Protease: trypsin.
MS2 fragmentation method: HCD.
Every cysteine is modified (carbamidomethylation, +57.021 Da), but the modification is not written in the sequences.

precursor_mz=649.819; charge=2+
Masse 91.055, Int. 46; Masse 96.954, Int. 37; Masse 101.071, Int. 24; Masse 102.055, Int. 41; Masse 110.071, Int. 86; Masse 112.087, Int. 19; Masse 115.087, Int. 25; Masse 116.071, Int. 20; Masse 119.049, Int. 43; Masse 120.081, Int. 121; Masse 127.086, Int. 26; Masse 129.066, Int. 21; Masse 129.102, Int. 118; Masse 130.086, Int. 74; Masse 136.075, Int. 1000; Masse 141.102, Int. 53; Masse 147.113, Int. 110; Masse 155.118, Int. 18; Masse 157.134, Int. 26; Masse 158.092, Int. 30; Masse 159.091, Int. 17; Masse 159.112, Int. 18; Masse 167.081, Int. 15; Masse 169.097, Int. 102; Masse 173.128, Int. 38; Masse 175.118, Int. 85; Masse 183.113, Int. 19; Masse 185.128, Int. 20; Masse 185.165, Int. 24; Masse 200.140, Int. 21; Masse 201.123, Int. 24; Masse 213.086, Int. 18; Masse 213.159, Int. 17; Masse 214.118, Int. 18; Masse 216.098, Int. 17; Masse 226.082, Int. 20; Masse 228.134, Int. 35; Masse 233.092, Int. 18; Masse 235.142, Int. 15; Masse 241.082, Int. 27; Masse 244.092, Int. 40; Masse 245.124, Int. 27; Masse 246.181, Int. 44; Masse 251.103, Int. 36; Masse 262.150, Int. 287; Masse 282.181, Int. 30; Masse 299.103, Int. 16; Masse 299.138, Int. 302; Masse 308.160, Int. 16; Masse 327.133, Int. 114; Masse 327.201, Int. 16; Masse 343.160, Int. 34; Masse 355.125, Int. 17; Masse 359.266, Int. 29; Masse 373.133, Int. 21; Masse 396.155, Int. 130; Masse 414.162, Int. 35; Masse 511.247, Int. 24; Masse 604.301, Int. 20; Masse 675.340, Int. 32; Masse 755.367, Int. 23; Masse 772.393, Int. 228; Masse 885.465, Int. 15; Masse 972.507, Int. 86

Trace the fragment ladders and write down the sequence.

Precursor neutral mass is 1297.623 Da (m/z 649.819, charge state 2+).

Here is the y series, read from the C-terminus and starting from water plus a proton (19.018):
y1 175.118: +156.100 = R
y2 262.150: +87.032 = S
y 604.301: +342.151 = unidentified residues
y 675.340: +71.039 = A
y 772.393: +97.053 = P
y 972.507: +200.114 = a gap consistent with L/I + S, or T + V
Intact peptide (MH+) less the final y ion: 326.12 = maybe Y + Y

b series (read from the N-terminus; start 1.007, a proton):
b2 327.133: +326.126 = maybe Y + Y
b3 414.162: +87.029 = S

Across the two ladders, b 414.162 to the complement of y 772.393: 113.08 = L/I

Combined: <326.126>SLPA<342.151>SR. These steps give only the mass of each gap. Read L as L or I.

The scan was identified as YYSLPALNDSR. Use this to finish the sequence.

326.126 = YY (calculated 326.127)
342.151 = LND (calculated 342.154)
Total: 1297.630 Da calculated, 1297.623 Da from the precursor.

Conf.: good
Marked peaks: 175.118 (y1), 262.150 (y2), 604.301 (y5), 675.340 (y6), 772.393 (y7), 972.507 (y9), 327.133 (b2), 414.162 (b3), 158.092 (y1-NH3), 245.124 (y2-NH3), 755.367 (y7-NH3), 396.155 (b3-H2O), 299.138 (a2), 141.102 (internal-PA-CO), 157.134 (internal-AL-CO), 169.097 (internal-PA), 173.128 (internal-SL-CO), 183.113 (internal-SL-H2O), 185.128 (internal-AL), 200.140 (internal-LN-CO), 201.123 (internal-SL), 228.134 (internal-LN), 233.092 (internal-YS-H2O), 251.103 (internal-YS), 282.181 (internal-LPA), 343.160 (internal-LND), 511.247 (internal-PALND), 112.087 (immonium R-NH3), 136.075 (immonium Y)